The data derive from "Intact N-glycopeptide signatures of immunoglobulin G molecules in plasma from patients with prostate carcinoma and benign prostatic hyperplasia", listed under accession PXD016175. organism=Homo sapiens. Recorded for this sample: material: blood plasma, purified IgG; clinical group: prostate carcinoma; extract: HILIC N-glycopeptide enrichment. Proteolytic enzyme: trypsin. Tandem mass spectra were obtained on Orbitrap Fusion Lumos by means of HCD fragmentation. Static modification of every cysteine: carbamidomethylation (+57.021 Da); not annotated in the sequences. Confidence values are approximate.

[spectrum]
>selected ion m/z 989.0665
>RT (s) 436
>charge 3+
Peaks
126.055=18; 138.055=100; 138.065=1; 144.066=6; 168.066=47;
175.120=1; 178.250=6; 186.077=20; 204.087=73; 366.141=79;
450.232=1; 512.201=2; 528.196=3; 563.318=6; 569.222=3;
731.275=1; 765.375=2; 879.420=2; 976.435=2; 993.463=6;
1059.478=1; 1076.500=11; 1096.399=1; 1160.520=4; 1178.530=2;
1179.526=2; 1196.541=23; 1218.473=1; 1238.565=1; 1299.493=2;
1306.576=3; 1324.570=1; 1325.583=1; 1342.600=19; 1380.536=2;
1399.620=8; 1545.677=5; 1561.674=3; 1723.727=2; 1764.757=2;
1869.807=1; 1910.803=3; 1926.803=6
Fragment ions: 175.120 is y1; 450.232 is y4; 563.318 is y5; 765.375 is y7; 879.420 is y8; 138.055 is oxonium HexNAc fragment; 144.066 is oxonium HexNAc fragment; 168.066 is oxonium HexNAc-2H2O; 186.077 is oxonium HexNAc-H2O; 204.087 is oxonium HexNAc; 366.141 is oxonium HexHexNAc; 512.201 is oxonium HexHexNAcFuc; 528.196 is oxonium Hex2HexNAc; 993.463 is Y0; 1196.541 is Y1; 1342.600 is Y1+Fuc; 1399.620 is Y2; 1545.677 is Y2+Fuc; 1561.674 is Y3; 1723.727 is Y4
Match: N[Glycan:HexNAc5Hex5Fuc1]NSDISSTR
Estimated probability: 90%
Modified residues: an N-glycan of composition HexNAc5Hex5Fuc1 on N1
Calculated mass: 2964.1712 Da
Mass error: +2.2 ppm
Bond coverage: 5 of 8
Taxon: Homo sapiens
Observed mass: 2964.178 Da
Stretches of unproven order: S3-D4, S6-T8